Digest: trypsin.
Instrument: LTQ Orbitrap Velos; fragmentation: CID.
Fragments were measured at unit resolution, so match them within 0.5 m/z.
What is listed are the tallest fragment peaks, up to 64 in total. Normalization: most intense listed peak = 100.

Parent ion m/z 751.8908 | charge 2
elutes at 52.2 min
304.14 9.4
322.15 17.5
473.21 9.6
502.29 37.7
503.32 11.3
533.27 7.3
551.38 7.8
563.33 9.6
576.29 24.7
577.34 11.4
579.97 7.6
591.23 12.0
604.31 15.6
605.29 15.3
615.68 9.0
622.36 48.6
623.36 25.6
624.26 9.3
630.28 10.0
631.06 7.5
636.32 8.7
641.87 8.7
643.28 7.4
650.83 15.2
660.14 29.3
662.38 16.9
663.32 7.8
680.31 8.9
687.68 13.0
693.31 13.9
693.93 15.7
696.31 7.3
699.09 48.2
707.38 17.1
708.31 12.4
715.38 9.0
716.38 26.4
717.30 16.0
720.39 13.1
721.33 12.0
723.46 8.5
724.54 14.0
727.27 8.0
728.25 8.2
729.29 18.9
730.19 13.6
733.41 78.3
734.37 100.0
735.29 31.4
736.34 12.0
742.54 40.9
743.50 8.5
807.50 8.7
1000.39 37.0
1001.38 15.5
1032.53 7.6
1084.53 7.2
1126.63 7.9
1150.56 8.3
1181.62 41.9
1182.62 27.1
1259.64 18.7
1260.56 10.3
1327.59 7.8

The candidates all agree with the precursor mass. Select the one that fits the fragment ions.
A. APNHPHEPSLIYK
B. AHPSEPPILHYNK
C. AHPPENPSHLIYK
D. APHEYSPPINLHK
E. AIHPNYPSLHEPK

The answer is E, AIHPNYPSLHEPK. b and y ions matched: 3 for A, 1 for B, 2 for C, 3 for D and 12 for E.

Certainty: 99%
Labelled peaks:
b(3)-H2O 304.14
b(3) 322.15
b(5) 533.27
y(10)++ 591.23
y(11)++ 660.14
y(6)-NH3 693.31
b(6) 696.31
y(12)++ 716.38
parent-H2O++ 742.54
y(7) 807.50
y(9) 1084.53
y(10) 1181.62
y(10) iso1 1182.62
b(11) 1259.64
b(11) iso1 1260.56